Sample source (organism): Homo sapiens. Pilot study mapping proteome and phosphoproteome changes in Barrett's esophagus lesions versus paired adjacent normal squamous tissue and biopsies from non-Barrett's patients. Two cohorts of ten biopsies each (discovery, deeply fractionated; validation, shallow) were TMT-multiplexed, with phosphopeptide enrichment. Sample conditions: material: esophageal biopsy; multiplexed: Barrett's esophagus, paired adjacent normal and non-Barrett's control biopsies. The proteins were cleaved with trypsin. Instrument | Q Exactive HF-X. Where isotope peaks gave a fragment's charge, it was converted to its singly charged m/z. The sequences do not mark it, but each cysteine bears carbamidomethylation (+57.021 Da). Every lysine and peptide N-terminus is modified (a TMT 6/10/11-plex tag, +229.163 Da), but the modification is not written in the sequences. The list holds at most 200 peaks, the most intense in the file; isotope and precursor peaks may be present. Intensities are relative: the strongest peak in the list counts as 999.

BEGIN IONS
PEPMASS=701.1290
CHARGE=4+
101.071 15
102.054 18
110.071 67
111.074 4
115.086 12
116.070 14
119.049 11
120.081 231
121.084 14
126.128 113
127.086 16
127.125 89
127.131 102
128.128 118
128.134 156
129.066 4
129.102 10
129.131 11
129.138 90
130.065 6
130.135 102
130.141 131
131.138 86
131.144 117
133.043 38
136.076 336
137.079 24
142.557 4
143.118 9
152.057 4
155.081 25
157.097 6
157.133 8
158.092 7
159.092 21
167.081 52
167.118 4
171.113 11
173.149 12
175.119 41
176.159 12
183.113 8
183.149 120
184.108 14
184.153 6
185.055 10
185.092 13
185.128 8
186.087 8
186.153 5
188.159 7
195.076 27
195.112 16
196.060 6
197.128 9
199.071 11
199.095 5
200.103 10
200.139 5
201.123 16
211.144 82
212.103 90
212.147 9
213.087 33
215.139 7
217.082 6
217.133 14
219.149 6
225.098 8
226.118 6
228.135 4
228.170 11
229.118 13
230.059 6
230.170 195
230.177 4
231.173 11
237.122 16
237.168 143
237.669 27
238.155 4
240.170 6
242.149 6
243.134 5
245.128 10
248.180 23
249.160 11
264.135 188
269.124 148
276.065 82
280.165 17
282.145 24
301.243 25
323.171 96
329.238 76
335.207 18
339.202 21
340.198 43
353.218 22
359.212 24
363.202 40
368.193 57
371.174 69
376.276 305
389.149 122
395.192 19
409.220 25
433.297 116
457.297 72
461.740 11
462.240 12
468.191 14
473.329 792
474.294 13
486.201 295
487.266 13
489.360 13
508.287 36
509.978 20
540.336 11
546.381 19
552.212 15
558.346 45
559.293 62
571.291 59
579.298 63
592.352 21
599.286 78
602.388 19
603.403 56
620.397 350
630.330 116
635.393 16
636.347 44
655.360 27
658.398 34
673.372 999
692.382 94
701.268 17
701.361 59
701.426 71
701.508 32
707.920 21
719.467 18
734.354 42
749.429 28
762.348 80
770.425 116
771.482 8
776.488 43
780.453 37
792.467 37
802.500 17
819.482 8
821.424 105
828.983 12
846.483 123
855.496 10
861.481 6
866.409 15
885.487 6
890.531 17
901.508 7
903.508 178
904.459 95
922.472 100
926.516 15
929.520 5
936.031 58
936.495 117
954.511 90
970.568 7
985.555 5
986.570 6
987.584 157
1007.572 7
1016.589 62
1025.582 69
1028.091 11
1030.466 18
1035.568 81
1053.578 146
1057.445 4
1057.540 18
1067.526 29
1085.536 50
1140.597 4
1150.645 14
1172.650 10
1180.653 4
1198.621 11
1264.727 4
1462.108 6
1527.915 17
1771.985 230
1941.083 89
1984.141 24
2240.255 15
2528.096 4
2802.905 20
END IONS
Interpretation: VQTDPPSVPICDLYPNGVFPK
Confidence in the match: 99%
Alternative assignments: none in contention
Elemental formula: C123[13C]8H203N27[15N]2O36S; Monoisotopic mass: 2800.4875 Da; Error: -0.2 ppm; Cleavages seen: 14 of 20; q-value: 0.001; Source protein: Methionine aminopeptidase 2 (METAP2, P50579); Location: 111-131; Species: Homo sapiens; Neutral mass: 2800.487 Da
Peak labels:
- 376.28: y1
- 473.33: y2
- 237.17: y2++
- 620.40: y3
- 719.47: y4
- 776.49: y5
- 890.53: y6
- 987.58: y7
- 329.24: b1
- 457.30: b2
- 558.35: b3
- 673.37: b4
- 770.43: b5
- 954.51: b7
- 1053.58: b8
- 602.39: y3-H2O
- 540.34: b3-H2O
- 655.36: b4-H2O
- 936.50: b7-H2O
- 1035.57: b8-H2O
- 301.24: a1
- 926.52: a7
- 1025.58: a8
- 129.10: internal-GV-CO
- 157.10: internal-GV
- 167.08: internal-PS-H2O
- 167.12: internal-PP-CO
- 183.15: internal-PI-CO
- 184.11: internal-PN-CO
- 185.09: internal-PS
- 195.11: internal-PP
- 197.13: internal-VP
- 199.07: internal-TD-H2O
- 201.12: internal-DL-CO
- 211.14: internal-PI
- 212.10: internal-PN
- 213.09: internal-DP
- 217.08: internal-TD
- 217.13: internal-FP-CO
- 229.12: internal-DL
- 245.13: internal-FP
- 264.14: internal-PPS-H2O
- 269.12: internal-PNG
- 276.07: internal-CD
- 282.15: internal-PPS
- 368.19: internal-PNGV
- 371.17: internal-PIC
- 389.15: internal-ICD
- 486.20: internal-PICD
- 552.21: internal-CDLY
- 599.29: internal-PICDL
- 762.35: internal-PICDLY
- 101.07: imm(Q)
- 120.08: imm(F)
- 133.04: imm(C(cam))
- 136.08: imm(Y)
- 230.17: intact tag
- 126.13: reporter ion
- 127.13: reporter ion
- 127.13: reporter ion
- 128.13: reporter ion
- 128.13: reporter ion
- 129.13: reporter ion
- 129.14: reporter ion
- 130.14: reporter ion
- 130.14: reporter ion
- 131.14: reporter ion
- 131.14: reporter ion
- 121.08: imm(F) M+1
- 137.08: imm(Y) M+1
- 184.15: internal-PI-CO M+1
- 212.15: internal-PI M+1
- 231.17: intact tag M+1
- 237.67: y2++ M+1